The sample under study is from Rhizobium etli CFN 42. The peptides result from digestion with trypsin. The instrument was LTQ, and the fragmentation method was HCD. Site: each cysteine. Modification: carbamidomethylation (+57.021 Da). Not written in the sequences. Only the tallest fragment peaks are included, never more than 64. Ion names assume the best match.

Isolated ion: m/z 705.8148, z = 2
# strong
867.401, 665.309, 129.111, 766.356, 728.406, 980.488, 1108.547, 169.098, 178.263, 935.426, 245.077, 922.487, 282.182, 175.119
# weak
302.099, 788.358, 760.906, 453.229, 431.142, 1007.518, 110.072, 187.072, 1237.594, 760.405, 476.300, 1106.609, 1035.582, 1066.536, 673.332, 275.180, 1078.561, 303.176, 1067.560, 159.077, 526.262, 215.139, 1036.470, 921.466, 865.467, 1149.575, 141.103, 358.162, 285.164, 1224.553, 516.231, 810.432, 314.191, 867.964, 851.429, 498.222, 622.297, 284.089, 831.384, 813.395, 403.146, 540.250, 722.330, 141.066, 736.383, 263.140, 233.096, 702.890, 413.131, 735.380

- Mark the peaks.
  175.119 -> y1 +R, 453.229 -> y3 +FM, 665.309 -> y5 +PD, 766.356 -> y6 +T, 867.401 -> y7 +T, 980.488 -> y8 +L, 1224.553 -> y10 +DE, 187.072 -> b2 +GE, 302.099 -> b3 +D, 431.142 -> b4 +E, 284.089 -> b3-H2O, 413.131 -> b4-H2O, 159.077 -> a2, 403.146 -> a4, 358.162 -> internal-DEL

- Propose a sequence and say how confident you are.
  1) GEDELTTPDFMR	confident, 99%

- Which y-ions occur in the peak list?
  y1, y3, y5, y6, y7, y8 and y10.

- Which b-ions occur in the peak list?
  b2, b3 and b4.

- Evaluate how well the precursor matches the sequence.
  Calculated m/z: 705.8139; error: +1.2 ppm.